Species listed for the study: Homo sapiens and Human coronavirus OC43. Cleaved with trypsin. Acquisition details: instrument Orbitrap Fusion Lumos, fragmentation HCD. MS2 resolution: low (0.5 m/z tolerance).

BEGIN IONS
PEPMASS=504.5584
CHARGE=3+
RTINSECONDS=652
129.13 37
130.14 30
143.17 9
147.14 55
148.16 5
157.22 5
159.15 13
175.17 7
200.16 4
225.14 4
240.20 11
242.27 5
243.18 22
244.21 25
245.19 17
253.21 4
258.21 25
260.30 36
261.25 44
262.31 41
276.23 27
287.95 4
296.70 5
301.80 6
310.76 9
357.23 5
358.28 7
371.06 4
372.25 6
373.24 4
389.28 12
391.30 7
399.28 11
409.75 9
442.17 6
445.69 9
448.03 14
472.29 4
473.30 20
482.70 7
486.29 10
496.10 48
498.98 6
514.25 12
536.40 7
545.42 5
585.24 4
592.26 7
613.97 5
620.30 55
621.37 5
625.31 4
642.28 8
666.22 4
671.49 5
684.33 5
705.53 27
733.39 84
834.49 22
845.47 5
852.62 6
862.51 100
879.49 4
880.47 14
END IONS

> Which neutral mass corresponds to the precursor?
Take the m/z, subtract 1.00728, multiply what remains by 3, and you get 1510.653 Da.

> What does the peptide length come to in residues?
13 amino acid residues.

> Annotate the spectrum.
244.21	y2-H2O
258.21	a3
448.03	y11+++
159.15	Imm-W
514.25	y4
399.28	y3
409.75	y10+++
143.17	a2
642.28	y5
175.17	y1
684.33	b7
671.49	y11++
545.42	y9++
613.97	y10++
157.22	y1-H2O
625.31	y5-NH3

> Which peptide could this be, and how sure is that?
GLDHSSSWQDHSR
ID confidence: secure, 99%
Also possible: none found

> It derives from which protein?
Centrosomal protein of 128 kDa (CEP128, Q6ZU80, Homo sapiens), residues 1037 to 1049.

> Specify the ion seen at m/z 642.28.
You are looking at y5 at m/z 642.28, which corresponds to the last 5 residues (QDHSR), charge 1+.

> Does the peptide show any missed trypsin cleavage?
The peptide contains none.